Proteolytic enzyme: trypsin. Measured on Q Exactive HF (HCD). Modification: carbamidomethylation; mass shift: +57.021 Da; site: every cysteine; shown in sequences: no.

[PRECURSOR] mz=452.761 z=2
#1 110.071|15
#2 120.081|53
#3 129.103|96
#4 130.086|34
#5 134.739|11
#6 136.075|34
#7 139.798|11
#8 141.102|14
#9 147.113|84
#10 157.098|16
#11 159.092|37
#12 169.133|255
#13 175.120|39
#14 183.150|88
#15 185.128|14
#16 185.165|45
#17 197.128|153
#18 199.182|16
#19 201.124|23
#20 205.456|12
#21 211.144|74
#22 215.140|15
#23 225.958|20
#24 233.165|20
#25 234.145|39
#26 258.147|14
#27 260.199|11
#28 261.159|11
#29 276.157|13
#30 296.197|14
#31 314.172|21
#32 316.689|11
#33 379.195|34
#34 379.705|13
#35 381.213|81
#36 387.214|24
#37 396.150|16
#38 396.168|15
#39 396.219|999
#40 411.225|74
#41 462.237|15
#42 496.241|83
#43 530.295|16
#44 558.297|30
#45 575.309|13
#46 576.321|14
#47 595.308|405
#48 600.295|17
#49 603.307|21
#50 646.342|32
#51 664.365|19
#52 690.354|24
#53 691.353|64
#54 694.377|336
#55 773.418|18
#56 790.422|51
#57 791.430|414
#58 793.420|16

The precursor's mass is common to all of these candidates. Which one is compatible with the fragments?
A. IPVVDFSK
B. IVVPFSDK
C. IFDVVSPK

The peptide is IPVVDFSK (A).

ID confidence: high
Peak assignments: 120.081 (imm F), 129.103 (y1-H2O+), 130.086 (y1-NH3+), 147.113 (y1+), 169.133 (int(PV-CO)), 183.150 (a2+), 197.128 (int(PV)), 211.144 (b2+), 234.145 (y2+), 296.197 (int(PVV)), 314.172 (int(VVD)), 381.213 (y3+), 387.214 (y7-H2O++), 396.219 (y7++), 411.225 (int(PVVD)), 496.241 (y4+), 595.308 (y5+), 694.377 (y6+), 773.418 (y7-H2O+), 791.430 (y7+)